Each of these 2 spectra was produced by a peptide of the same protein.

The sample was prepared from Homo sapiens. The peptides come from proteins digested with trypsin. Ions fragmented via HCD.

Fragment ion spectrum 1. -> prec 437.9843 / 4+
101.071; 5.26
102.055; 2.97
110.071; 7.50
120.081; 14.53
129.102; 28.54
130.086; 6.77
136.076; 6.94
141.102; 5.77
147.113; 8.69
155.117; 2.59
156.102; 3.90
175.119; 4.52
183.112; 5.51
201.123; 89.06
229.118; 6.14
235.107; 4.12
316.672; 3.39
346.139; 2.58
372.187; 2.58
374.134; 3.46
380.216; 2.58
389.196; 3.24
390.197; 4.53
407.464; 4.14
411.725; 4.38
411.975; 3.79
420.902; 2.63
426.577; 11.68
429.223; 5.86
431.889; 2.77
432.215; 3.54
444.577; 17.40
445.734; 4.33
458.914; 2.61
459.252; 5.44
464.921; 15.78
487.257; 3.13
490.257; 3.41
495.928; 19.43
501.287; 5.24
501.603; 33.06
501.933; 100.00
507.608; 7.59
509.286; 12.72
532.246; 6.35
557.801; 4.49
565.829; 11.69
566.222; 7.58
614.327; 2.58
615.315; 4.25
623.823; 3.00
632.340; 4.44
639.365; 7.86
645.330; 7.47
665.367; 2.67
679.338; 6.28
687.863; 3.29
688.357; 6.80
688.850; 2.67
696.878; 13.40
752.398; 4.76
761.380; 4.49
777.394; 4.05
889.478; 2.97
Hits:
1. DLQN[+0.9840]FLKKENKNEK (95%)
Explained peaks: Imm-Q = 101.071; Imm-E = 102.055; Imm-F = 120.081; y1-18 = 129.102; y1-17 = 130.086; y1 = 147.113; a2 = 201.123; b2 = 229.118; y5^2+ = 316.672; y3-18 = 372.187; y3 = 390.197; y10^3+ = 426.577; y11^3+ = 464.921; y12^3+ = 507.608; y8^2+ = 509.286; y9^2+ = 565.829; y5-18 = 614.327; y5-17 = 615.315; y5 = 632.340; y10^2+ = 639.365; y11-18^2+ = 687.863; y11-17^2+ = 688.357; y11^2+ = 696.878; y12-17^2+ = 752.398; y6 = 761.380; y7 = 889.478

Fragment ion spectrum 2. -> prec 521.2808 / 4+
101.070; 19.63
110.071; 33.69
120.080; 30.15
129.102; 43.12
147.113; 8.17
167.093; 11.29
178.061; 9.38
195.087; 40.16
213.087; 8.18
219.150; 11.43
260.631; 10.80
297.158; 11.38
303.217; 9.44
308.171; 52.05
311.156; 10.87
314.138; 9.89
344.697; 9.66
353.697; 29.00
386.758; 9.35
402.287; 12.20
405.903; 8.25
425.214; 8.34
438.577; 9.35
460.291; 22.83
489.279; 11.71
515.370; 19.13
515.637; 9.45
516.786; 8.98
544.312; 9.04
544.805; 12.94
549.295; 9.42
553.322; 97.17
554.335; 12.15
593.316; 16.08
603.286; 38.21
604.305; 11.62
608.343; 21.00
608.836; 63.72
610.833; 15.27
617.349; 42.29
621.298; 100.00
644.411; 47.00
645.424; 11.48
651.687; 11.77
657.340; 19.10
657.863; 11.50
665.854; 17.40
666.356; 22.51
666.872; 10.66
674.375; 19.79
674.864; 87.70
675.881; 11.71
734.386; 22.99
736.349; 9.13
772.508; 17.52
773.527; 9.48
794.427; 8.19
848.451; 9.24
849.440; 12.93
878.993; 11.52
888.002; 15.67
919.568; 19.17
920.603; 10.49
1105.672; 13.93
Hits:
1. LGHPDTLN[+0.9840]QGEFKELVRK (85%)
2. LGHPDTLNQGEFKELVRK isolated at M+1 (10%)
Deamidation and a 13C precursor both add about 1 Da.
Explained peaks (first sequence): Imm-Q = 101.070; Imm-H = 110.071; Imm-F = 120.080; y1-18 = 129.102; y1 = 147.113; internal-GH-28 = 167.093; internal-GH = 195.087; internal-PD = 213.087; b5^2+ = 260.631; y2 = 303.217; b3 = 308.171; b6^2+ = 311.156; internal-PDT = 314.138; y6^2+ = 386.758; y3 = 402.287; b8^2+ = 425.214; y7^2+ = 460.291; y4 = 515.370; prec-18^4+ = 516.786; y9-18^2+ = 544.312; y9-17^2+ = 544.805; y9^2+ = 553.322; b6-18 = 603.286; y10-18^2+ = 608.343; y10-17^2+ = 608.836; y10^2+ = 617.349; b6 = 621.298; y5 = 644.411; y11-18^2+ = 665.854; y11-17^2+ = 666.356; y11^2+ = 674.864; b7 = 734.386; y6 = 772.508; y7 = 919.568

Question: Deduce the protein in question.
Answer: Protein S100-A9 (S100A9, P06702).

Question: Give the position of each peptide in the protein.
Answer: LGHPDTLNQGEFKELVRK (26-43), DLQNFLKKENKNEK (44-57).

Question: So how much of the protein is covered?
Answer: 32 of 114 residues; coverage 28%.